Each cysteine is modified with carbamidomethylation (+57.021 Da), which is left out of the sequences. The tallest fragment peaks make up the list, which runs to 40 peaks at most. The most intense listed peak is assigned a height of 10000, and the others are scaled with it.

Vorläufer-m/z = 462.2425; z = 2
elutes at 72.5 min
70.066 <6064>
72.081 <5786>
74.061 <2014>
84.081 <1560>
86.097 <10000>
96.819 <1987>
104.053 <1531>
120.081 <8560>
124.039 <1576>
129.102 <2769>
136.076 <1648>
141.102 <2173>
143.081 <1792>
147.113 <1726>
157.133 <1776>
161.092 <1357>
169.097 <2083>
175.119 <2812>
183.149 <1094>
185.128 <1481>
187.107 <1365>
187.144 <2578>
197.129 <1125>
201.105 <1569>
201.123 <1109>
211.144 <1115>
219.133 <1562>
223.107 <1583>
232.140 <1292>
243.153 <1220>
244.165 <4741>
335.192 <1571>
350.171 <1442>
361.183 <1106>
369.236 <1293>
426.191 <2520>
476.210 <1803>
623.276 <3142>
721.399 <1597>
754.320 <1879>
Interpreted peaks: 72.081 is imm. V, 74.061 is imm. T, 84.081 is imm. K-17, 86.097 is imm. L/I, 120.081 is imm. F, 129.102 is y_1-18, 147.113 is y_1, 335.192 is y_3
Peptide call: FNDLVTSK (85%)
Molecular formula: C41H66N10O14
Bonds covered: 2 of 7
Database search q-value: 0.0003
Precursor neutral mass: 922.470 Da
Order not shown by the fragments: F1-V5, T6-S7

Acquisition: Sample details: organism: Synechococcus; treatment: cyanophage infection. Digested with trypsin. The instrument in this experiment was Q Exactive; ions were fragmented by HCD.